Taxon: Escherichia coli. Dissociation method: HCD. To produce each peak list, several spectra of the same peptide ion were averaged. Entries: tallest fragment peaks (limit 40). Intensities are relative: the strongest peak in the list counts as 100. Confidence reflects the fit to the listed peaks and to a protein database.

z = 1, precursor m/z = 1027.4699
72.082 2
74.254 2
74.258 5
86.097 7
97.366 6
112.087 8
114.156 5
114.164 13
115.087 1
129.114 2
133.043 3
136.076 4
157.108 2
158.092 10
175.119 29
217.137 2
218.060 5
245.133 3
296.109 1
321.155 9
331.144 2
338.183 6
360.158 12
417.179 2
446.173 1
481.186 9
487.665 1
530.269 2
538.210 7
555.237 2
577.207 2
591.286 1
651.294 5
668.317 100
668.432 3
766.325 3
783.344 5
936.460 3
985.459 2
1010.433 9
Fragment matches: y1 +R (175.12), y2 +Y (338.18), y4 +GC[+57.0215] (555.24), y5 +L (668.32), y6 +D (783.34), b2 +LM (245.13), b3 +D (360.16), b5 +LG (530.27), y1-H2O (157.11), y4-NH3 (538.21), y5-NH3 (651.29), y6-NH3 (766.33), a2 (217.14), precursor-NH3 (1010.43), internal GC[+57.0215] (218.06), internal LGC[+57.0215] (331.14), internal MDLG (417.18), internal DLGC[+57.0215] (446.17), L/I immonium (86.10), R-NH3 immonium (112.09), R immonium (129.11), C(cam) immonium (133.04), Y immonium (136.08)
Top candidate: LMDLGC[+57.0215]YR, almost certain
Modifications: carbamidomethylation on C6; Molecular formula: C43H70N12O13S2; From protein: Small ribosomal subunit protein uS13 (rpsM, P0A7S9); Location: 80-87; Residues whose order the peaks leave open: L1-M2